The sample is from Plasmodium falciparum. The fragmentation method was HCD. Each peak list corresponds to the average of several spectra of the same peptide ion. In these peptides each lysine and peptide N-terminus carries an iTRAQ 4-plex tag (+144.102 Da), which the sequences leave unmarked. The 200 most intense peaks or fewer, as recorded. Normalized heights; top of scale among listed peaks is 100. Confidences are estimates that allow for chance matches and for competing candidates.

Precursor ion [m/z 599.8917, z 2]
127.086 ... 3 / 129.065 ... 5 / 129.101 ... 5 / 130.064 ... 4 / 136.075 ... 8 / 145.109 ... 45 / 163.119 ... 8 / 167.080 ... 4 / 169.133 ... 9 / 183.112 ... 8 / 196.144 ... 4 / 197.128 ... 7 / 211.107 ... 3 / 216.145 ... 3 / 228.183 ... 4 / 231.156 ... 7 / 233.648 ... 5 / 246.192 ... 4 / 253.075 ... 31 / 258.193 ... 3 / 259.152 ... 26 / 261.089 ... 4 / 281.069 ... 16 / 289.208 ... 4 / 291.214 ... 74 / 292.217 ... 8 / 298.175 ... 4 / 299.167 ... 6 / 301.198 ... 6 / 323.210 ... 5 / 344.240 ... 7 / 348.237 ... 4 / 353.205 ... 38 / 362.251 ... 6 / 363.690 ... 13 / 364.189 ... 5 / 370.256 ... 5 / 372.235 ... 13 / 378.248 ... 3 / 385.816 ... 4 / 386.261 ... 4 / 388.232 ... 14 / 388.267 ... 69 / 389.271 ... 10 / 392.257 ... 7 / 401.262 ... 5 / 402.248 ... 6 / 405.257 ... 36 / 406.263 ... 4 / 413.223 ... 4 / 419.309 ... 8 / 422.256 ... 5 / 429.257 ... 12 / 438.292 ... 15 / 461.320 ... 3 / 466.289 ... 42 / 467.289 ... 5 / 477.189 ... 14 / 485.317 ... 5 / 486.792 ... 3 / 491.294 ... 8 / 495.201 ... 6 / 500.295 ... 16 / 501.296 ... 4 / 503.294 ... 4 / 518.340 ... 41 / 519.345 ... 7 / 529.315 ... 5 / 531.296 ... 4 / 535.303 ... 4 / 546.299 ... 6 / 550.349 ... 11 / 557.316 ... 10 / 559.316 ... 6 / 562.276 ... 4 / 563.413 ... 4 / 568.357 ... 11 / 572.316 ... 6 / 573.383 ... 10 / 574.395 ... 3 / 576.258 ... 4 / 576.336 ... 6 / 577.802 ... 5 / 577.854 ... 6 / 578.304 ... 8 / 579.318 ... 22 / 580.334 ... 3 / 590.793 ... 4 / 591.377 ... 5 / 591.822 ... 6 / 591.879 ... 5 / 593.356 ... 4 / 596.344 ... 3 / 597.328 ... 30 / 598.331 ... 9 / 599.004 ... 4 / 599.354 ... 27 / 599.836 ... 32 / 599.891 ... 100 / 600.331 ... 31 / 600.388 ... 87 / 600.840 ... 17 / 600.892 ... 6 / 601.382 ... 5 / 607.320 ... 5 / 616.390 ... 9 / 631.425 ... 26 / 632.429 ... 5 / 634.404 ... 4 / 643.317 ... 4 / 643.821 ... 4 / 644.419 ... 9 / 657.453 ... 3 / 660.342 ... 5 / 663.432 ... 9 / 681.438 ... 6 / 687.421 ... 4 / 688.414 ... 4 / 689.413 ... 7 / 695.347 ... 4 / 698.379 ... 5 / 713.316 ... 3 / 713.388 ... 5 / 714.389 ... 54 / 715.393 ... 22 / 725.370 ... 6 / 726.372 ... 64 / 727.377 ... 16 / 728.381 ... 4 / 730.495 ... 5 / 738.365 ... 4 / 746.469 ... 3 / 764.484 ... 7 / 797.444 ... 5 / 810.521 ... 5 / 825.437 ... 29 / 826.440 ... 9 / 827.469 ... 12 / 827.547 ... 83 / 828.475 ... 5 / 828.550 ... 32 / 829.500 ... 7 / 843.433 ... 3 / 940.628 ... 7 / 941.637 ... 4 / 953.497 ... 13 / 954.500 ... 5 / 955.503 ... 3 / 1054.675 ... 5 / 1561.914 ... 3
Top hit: NIPVIINK 0.99
Chemical formula: C50[13C]6H99N13[15N]2O13
Monoisotopic mass: 1197.7689 Da
Explained intensity: 38%
Bond coverage: 7 of 7
Labelled peaks: 291.21 [y1]; 405.26 [y2]; 518.34 [y3]; 631.43 [y4]; 730.50 [y5]; 827.55 [y6]; 940.63 [y7]; 259.15 [b1]; 372.24 [b2]; 568.36 [b4]; 681.44 [b5]; 388.23 [y2-NH3]; 810.52 [y6-NH3]; 550.35 [b4-H2O]; 663.43 [b5-H2O]; 231.16 [a1]; 344.24 [a2]; 591.38 [precursor-NH3(2+)]; 599.89 [precursor(2+)]; 145.11 [tag ion]; 292.22 [y1 M+1]; 406.26 [y2 M+1]; 519.35 [y3 M+1]; 591.88 [precursor-NH3(2+) M+1]; 600.39 [precursor(2+) M+1]; 600.89 [precursor(2+) M+2]; 632.43 [y4 M+1]; 828.55 [y6 M+1]; 941.64 [y7 M+1]